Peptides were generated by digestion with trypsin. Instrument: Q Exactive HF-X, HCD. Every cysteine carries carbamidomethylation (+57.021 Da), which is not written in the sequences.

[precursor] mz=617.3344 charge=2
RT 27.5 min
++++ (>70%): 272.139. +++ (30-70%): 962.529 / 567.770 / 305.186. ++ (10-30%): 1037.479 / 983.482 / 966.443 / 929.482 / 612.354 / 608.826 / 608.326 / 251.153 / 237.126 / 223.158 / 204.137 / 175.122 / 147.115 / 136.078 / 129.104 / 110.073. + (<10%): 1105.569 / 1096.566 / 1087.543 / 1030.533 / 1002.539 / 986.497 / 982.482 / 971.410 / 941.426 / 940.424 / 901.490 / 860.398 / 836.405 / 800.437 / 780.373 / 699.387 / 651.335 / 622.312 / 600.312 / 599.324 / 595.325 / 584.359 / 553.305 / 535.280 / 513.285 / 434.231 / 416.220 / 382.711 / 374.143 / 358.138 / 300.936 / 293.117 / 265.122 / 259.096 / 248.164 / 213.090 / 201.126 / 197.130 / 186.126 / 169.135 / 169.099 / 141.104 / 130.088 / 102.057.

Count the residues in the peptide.
Its length is 12 residues.

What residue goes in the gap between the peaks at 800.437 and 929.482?
The spacing of 129.045 matches glutamate (E), whose residue mass is 129.043.

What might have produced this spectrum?
* RN(deam)GALVSTETGK [0.99]

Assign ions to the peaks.
102.057 → imm. E
129.104 → y1-H2O
130.088 → y1-NH3
147.115 → y1
186.126 → y2-H2O
204.137 → y2
272.139 → b2
305.186 → y3
416.220 → y4-H2O
434.231 → y4
513.285 → b5
535.280 → y5
584.359 → a6
595.325 → b6-NH3
608.326 → p-H2O^2
608.826 → p-NH3^2
612.354 → b6
622.312 → y6
699.387 → b7
800.437 → b8
901.490 → a9
929.482 → b9
962.529 → y10
1002.539 → a10
1030.533 → b10
1087.543 → b11